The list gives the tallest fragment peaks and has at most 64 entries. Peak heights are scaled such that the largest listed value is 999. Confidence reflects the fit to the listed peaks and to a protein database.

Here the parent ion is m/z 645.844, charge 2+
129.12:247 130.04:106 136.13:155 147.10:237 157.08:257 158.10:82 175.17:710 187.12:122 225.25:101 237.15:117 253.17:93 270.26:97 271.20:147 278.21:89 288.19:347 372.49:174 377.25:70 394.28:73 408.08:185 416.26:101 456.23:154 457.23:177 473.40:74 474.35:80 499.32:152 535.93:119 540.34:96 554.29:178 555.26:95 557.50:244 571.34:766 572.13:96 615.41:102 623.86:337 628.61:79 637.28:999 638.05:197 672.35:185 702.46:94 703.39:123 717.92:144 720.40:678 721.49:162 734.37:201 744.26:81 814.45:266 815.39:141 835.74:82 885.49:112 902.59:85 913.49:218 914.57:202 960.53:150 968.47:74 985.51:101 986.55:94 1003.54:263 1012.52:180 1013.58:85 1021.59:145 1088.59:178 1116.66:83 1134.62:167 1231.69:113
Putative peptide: RLGEDYPATIR
P(correct): 99%
Next best: none
Calculated mass: 1289.6728 Da
Matched intensity: 62%
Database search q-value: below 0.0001
Observed mass: 1289.673 Da
Stretches of unproven order: G3-E4
Annotation: 637.28 -> precursor-H2O++, 571.34 -> b5, 175.17 -> y1, 720.40 -> y6, 288.19 -> y2, 814.45 -> b7-NH3, 1003.54 -> b9, 157.08 -> y1-H2O, 129.12 -> a1, 557.50 -> y5, 734.37 -> b6, 554.29 -> b5-NH3, 1088.59 -> a10, 1134.62 -> y10, 721.49 -> y6 M+1, 136.13 -> imm Y, 456.23 -> b4, 271.20 -> y2-NH3, 1021.59 -> y9, 815.39 -> b7-NH3 M+1, 703.39 -> y6-NH3, 885.49 -> b8-NH3, 416.26 -> b7++, 985.51 -> b9-H2O, 270.26 -> b2, 540.34 -> y5-NH3, 702.46 -> y6-H2O, 253.17 -> b2-NH3, 902.59 -> b8, 1116.66 -> b10

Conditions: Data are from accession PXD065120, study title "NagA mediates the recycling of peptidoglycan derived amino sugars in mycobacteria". Organism: Mycolicibacterium smegmatis. Recorded for this sample: material: whole cells; medium: Middlebrook 7H9; time: mid-exponential phase (OD600 0.8); genotype: wild type. Protease for the digest: trypsin. Data acquired on Orbitrap Fusion. The fragment scans are low resolution (about ±0.5 m/z).